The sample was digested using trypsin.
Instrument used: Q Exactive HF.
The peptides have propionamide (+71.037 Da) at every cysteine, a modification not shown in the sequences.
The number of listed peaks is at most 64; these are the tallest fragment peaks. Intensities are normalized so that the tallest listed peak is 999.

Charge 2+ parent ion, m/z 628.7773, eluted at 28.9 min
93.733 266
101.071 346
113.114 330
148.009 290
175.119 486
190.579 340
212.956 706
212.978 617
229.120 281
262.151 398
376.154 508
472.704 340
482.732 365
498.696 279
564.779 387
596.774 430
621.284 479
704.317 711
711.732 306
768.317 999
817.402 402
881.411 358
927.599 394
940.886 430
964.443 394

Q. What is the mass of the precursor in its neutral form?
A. 1255.540 Da = 2 × (m/z − 1.00728).

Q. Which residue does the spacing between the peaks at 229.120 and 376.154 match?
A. The interval measures 147.034 and matches methionine (M) with oxidation, residue mass 147.035.

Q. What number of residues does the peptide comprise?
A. It contains 10 residues.

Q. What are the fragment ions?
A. 175.119: y1 +R | 262.151: y2 +S | 621.284: y5 +ETE | 768.317: y6 +M(+15.99) | 881.411: y7 +L | 229.120: b2 +LD | 376.154: b3 +M(+15.99) | 704.317: y6-CH4SO | 817.402: y7-CH4SO | 964.443: y8-CH4SO

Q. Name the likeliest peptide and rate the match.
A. LDM(+15.99)LM(+15.99)ETESR
Reliability: high

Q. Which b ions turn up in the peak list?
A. b2 and b3.